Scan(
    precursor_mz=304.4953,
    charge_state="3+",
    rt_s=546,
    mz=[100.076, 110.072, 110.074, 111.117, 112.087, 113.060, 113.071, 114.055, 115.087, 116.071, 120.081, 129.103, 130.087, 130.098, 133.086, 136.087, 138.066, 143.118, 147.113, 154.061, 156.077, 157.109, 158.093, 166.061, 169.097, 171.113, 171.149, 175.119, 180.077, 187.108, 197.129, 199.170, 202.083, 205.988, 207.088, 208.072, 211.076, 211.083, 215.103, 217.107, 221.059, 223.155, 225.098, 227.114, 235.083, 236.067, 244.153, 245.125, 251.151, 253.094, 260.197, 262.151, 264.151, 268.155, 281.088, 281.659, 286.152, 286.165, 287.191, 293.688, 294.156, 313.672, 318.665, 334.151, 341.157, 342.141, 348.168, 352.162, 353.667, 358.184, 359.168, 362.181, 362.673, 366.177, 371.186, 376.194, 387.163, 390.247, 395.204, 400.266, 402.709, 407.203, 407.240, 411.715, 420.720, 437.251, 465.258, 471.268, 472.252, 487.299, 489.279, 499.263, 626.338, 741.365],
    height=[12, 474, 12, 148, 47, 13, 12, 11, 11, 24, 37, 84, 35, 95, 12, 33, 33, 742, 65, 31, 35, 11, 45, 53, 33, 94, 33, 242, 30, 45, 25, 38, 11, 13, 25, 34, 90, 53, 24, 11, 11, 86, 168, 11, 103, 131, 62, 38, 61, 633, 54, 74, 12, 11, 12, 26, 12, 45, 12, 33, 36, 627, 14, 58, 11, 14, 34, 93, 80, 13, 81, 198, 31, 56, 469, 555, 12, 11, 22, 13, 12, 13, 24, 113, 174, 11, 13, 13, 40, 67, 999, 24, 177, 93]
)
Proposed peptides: {"AVDHINSR": "very high"}
Modified residues: none | Precursor mass error: +2.2 ppm | Matched intensity: 75% | Cleavages seen: 7 of 7 | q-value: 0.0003 | From protein: Gamma-enolase (Eno2, P17183) | Protein positions: 65-72 | Neutral mass: 910.464 Da
Identified fragments: 489.28 y4, 143.12 a2, 253.09 DH internal, 313.67 y5 2+, 376.19 y3, 110.07 imm. H, 371.19 y6 2+, 175.12 y1, 362.18 y6-H2O 2+, 626.34 y5, 420.72 y7 2+, 225.10 DH-CO internal, 411.72 y7-H2O 2+, 171.11 b2, 741.37 y6, 352.16 VDH internal, 223.16 HI-CO internal, 359.17 y3-NH3, 262.15 y2, 251.15 HI internal, 366.18 DHI internal, 112.09 imm. R-NH3, 158.09 y1-NH3, 187.11 VD-CO internal, 472.25 y4-NH3, 245.13 y2-NH3, 362.67 y6-NH3 2+, 215.10 VD internal, 358.18 y3-H2O, 471.27 y4-H2O, 157.11 y1-H2O, 202.08 NS internal

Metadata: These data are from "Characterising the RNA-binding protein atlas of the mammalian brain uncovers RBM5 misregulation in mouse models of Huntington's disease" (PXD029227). The sample is from Mus musculus. Conditions of this sample: material: brain hemisphere dissociated cells; genotype: wild type (R6/2 littermate); treatment: UV cross-linked (254 nm); extract: oligo(dT) pull-down of RNA-bound peptides; method: Q Exactive HF, C18 nanoLC, DDA. Protein cleavage by trypsin. The fragmentation method was HCD.